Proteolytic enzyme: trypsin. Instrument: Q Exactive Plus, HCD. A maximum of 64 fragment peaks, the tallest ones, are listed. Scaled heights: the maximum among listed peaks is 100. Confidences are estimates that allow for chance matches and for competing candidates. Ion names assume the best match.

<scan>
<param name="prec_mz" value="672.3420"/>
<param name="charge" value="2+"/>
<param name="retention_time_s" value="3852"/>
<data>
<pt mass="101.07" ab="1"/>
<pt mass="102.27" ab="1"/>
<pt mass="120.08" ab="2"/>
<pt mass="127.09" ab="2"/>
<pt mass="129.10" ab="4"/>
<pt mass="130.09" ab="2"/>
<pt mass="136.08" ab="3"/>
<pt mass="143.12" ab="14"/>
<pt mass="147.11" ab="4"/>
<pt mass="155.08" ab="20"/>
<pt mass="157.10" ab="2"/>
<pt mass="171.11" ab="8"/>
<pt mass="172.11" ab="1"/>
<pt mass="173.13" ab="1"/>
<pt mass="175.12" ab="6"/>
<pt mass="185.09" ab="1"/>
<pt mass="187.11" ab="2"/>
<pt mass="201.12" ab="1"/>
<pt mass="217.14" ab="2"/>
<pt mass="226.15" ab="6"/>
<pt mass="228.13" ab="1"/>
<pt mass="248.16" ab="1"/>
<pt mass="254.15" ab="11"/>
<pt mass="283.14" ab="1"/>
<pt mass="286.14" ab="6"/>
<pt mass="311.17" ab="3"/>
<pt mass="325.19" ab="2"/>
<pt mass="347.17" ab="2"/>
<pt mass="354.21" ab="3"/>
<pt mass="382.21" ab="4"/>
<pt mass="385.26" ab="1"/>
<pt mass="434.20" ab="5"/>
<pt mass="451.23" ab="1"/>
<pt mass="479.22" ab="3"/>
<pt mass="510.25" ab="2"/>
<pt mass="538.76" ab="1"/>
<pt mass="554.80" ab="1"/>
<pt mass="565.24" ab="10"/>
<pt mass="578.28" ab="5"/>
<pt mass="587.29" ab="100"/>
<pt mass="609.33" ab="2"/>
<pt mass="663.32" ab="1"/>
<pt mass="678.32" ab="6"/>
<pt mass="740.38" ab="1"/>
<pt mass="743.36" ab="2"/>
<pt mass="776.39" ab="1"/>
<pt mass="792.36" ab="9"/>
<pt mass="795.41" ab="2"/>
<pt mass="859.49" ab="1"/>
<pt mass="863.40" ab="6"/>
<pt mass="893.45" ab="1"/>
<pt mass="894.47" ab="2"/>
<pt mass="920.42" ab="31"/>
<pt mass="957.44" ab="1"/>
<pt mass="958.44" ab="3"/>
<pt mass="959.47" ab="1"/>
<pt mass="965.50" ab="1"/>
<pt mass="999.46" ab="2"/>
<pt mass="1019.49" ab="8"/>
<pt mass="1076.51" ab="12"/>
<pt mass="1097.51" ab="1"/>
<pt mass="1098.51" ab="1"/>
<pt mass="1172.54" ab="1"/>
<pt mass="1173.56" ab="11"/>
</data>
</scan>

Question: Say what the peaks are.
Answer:
- int. PG-CO, 127.09
- int. GV-CO, 129.10
- a2, 143.12
- int. PG, 155.08
- int. GV, 157.10
- b2, 171.11
- y1, 175.12
- int. NL, 228.13
- int. VPG, 254.15
- int. PGVG, 311.17
- b4, 325.19
- y3, 347.17
- int. PGVGA, 382.21
- y4, 434.20
- y10++, 510.25
- y11++, 538.76
- y5, 565.24
- y12-H2O++, 578.28
- y12++, 587.29
- y6, 678.32
- y7, 792.36
- y8, 863.40
- b10-NH3, 893.45
- y9, 920.42
- y10, 1019.49
- y11, 1076.51
- y12, 1173.56

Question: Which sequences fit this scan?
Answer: AVPGVGANLMSGDR (confidence 99%)

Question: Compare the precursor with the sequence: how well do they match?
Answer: A theoretical m/z of 672.3404 puts the error at +2.3 ppm.

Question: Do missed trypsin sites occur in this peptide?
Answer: Zero.

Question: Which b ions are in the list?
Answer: b2 and b4.

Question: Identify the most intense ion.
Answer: The annotation at m/z 587.29 is y12++, which stands for the last 12 residues (PGVGANLMSGDR), charge 2+.